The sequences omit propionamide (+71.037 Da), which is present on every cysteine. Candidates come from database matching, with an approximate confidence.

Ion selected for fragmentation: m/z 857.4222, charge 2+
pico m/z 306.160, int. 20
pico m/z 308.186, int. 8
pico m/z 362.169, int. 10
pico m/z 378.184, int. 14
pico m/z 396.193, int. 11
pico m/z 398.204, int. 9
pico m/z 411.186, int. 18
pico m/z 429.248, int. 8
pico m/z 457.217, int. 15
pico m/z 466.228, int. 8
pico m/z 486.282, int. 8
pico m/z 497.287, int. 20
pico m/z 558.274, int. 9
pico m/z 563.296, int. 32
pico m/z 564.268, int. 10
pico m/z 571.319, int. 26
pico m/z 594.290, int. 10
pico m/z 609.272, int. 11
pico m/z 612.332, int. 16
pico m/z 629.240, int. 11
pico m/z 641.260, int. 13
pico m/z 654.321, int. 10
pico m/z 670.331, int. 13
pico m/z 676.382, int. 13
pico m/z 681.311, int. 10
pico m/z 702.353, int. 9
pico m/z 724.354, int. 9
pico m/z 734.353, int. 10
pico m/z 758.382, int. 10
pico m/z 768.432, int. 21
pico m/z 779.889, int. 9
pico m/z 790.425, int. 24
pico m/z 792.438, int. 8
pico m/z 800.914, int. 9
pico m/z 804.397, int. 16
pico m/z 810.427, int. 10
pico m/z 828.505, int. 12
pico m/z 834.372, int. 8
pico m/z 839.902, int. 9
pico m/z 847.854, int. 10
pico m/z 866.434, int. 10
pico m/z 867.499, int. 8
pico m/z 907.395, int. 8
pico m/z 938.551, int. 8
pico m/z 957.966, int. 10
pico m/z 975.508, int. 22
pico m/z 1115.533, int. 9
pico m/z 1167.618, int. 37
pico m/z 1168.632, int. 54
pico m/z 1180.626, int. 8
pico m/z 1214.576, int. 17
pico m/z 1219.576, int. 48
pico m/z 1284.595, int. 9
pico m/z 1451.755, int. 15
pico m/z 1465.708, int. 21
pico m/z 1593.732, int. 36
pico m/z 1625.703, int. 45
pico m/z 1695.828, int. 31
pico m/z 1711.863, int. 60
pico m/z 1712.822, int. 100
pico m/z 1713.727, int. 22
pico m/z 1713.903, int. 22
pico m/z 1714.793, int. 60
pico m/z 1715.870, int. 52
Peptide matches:
* FTFVDENANLGTVMR, probability 99%
Elemental formula: C75H116N20O24S
Calculated monoisotopic mass: 1712.8192 Da
Cleavages seen: 8 of 14
From protein: Nicotinamide/nicotinic acid mononucleotide adenylyltransferase 2 (NMNAT2, Q9BZQ4)
Protein positions: 173-187
Neutral mass: 1712.830 Da
Fragment annotation:
y2: 306.160
b3-H2O: 378.184
b3: 396.193
y5: 563.296
y6: 676.382
y13-H2O++: 724.354
y7: 790.425
y9: 975.508
y11: 1219.576
y13: 1465.708

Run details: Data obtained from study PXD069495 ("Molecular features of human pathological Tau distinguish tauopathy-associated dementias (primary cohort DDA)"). Sampled organism(s): Homo sapiens. The sample: material: cerebral cortex; clinical group: chronic traumatic encephalopathy; extract: sarkosyl-insoluble fraction. The digestion used trypsin. Data were collected on timsTOF Pro.